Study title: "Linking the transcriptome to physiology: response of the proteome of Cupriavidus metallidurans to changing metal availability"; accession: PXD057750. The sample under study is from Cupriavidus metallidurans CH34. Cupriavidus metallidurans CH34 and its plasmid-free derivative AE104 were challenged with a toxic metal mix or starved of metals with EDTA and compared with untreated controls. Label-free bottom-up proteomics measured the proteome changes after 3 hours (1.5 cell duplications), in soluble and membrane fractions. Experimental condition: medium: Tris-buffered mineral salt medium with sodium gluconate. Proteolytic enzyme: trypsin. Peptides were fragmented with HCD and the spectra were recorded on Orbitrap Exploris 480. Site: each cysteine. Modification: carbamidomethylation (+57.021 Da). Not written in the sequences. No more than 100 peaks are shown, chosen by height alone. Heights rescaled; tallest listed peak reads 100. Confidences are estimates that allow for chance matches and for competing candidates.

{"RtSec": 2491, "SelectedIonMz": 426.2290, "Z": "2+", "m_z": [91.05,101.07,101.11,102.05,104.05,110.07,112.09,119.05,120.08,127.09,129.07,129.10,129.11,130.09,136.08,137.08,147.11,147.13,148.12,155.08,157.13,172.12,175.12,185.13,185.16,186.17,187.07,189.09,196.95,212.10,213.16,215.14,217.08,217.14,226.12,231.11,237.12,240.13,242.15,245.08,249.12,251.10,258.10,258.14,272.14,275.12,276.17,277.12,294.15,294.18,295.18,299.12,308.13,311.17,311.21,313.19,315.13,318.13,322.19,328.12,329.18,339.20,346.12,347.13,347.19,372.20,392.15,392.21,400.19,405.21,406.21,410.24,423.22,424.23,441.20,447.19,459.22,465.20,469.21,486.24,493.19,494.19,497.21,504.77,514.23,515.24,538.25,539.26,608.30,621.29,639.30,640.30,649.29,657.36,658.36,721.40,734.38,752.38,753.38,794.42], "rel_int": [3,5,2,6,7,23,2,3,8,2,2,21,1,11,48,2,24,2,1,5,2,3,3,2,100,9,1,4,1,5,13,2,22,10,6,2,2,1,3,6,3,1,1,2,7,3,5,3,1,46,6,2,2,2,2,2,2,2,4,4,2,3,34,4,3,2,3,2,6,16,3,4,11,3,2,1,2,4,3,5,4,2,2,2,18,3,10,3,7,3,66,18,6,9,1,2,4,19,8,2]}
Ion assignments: y1+ +K at 147.11 | y2+ +F at 294.18 | y3+ +E at 423.22 | y4+ +D at 538.25 | y5+ +T at 639.30 | y6+ +I at 752.38 | b2+ +VI at 213.16 | y1-H2O+ at 129.10 | y1-NH3+ at 130.09 | y2-H2O+ at 276.17 | y3-H2O+ at 405.21 | y5-H2O+ at 621.29 | y6-H2O+ at 734.38 | a2+ at 185.16 | internal TD-CO at 189.09 | internal IT at 215.14 | internal TD at 217.08 | internal DE at 245.08 | internal EF-CO at 249.12 | internal EF at 277.12 | internal TDE-H2O at 328.12 | internal TDE at 346.12 | internal DEF at 392.15 | internal TDEF at 493.19 | K immonium at 101.11 | E immonium at 102.05 | F immonium at 120.08 | y1+ 13C at 148.12 | a2+ 13C at 186.17 | y2+ 13C at 295.18 | internal TDE 13C at 347.13 | y3+ 13C at 424.23 | y4+ 13C at 539.26 | y5+ 13C at 640.30 | y6+ 13C at 753.38
Proposed peptides:
1) VITDEFK 0.99
PTMs: none; Source protein: ABC-type transporter, auxilary periplasmic component involved in toluene tolerance (ttg2D, Q1LI99); Location: 95-101; Neutral mass: 850.443 Da; Residues whose order the peaks leave open: none